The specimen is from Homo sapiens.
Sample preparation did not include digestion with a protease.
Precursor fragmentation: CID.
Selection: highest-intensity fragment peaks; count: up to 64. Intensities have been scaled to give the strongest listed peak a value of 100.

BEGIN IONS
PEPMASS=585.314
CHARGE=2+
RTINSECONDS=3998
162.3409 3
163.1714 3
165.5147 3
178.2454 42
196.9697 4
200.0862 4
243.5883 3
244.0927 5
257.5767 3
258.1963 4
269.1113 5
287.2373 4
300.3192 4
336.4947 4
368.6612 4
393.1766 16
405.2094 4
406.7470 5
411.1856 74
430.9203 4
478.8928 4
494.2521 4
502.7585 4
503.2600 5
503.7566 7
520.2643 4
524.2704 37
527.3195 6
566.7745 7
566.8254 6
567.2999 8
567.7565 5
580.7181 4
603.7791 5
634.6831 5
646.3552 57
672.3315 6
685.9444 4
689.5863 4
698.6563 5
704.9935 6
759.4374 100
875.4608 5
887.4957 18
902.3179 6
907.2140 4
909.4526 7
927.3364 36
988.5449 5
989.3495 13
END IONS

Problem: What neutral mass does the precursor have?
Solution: (m/z − 1.00728) × 2 = 1168.613 Da.

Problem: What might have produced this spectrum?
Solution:
  IYQQIIQTY	99%

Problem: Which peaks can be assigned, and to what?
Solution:
411.19  y3
524.27  y4
405.21  b3
646.36  b5
759.44  b6
887.50  b7
988.54  b8
393.18  y3-H2O
875.46  y7-H2O

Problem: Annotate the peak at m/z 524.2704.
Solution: Peak m/z 524.2704 -> y4: the last 4 residues (IQTY), charge 1+.

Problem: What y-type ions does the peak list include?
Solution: y3 and y4.

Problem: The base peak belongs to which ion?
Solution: The signal at m/z 759.4374 corresponds to b6, namely the first 6 residues (IYQQII), charge 1+.

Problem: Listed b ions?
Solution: b3, b5, b6, b7 and b8.